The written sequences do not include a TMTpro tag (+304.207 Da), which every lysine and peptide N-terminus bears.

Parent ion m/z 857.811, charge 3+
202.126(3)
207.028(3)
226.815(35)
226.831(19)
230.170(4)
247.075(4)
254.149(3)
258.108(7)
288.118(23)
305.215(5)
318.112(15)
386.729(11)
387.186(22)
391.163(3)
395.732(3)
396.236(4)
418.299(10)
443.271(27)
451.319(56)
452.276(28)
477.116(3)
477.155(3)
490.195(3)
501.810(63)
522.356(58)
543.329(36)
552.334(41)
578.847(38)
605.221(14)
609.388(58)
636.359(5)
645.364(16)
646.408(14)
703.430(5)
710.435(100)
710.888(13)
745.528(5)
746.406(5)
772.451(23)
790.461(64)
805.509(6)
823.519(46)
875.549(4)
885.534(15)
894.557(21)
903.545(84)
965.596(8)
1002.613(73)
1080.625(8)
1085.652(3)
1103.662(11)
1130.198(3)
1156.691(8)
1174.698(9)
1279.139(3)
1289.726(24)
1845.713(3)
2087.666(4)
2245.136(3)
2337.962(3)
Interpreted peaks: 451.319 [y1 +K]; 522.356 [y2 +A]; 609.388 [y3 +S]; 710.435 [y4 +T]; 823.519 [y5 +I]; 894.557 [y6 +A]; 965.596 [y7 +A]; 1080.625 [y8 +D]; 418.299 [b1 +I]; 646.408 [b3 +LD]; 703.430 [b4 +G]; 790.461 [b5 +S]; 903.545 [b6 +I]; 1002.613 [b7 +V]; 1103.662 [b8 +T]; 1174.698 [b9 +A]; 1289.726 [b10 +D]; 805.509 [y5-H2O]; 772.451 [b5-H2O]; 885.534 [b6-H2O]; 1085.652 [b8-H2O]; 1156.691 [b9-H2O]; 875.549 [a6]; 247.075 [int(DM)]; 258.108 [int(ADA)]; 288.118 [int(TAD)]; 318.112 [int(ADM)]; 387.186 [int(VTAD)]; 305.215 [whole tag]
Candidate peptides:
* ILDGSIVTADMADAAITSAK, probability 0.99
Chemical formula: C99[13C]14H193N23[15N]4O37S
Monoisotopic mass: 2570.4122 Da
Cleavages seen: 17 of 19
Protein match: Cell wall surface anchor family protein (Bd2872, Q6MJA9)
Protein's organism: Bdellovibrio bacteriovorus
Observed mass: 2570.411 Da

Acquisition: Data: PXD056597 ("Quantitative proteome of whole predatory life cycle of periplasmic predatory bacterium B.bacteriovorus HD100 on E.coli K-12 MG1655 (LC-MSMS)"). Origin (species): Bdellovibrio bacteriovorus HD100. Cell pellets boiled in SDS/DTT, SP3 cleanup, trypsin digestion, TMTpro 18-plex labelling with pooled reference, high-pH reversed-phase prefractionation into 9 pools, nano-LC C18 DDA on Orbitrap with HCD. Recorded for this sample: strain: HD100 and K-12 MG1655; material: cell pellet; genotype: wild type; medium: Ca/HEPES buffer. Proteolysis was carried out with trypsin. Instrument of acquisition: Orbitrap Fusion Lumos.